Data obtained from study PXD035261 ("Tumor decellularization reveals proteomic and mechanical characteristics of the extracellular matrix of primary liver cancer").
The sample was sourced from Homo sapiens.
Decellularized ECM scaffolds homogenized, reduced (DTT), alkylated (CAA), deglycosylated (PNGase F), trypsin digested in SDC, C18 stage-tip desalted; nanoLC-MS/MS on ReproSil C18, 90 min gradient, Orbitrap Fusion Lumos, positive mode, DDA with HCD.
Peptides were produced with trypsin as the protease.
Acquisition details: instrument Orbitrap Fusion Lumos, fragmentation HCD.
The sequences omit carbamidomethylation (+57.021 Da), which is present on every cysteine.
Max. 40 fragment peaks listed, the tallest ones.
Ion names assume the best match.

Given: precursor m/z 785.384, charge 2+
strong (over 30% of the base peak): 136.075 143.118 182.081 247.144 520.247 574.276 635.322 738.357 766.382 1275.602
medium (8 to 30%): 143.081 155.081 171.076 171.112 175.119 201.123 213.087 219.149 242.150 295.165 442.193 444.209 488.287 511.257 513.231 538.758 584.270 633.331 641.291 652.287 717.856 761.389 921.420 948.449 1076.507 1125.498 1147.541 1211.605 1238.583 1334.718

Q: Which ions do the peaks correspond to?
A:
136.075  immonium Y
182.081  y1
219.149  a2
242.150  internal AGL
247.144  b2
295.165  y2
442.193  internal PSEQ
488.287  b4
513.231  internal PSEQA
584.270  internal PSEQAA
635.322  b5
948.449  b8
1076.507  b9
1147.541  b10
1211.605  b12-CH4SO
1275.602  b12

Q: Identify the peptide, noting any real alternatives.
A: VFLQM[+15.9949]PSEQAAGLY
ID confidence: 99%

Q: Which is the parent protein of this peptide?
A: Collagen alpha-1(VIII) chain (COL8A1, P27658), residues 714 to 727.

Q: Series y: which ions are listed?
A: y1 and y2.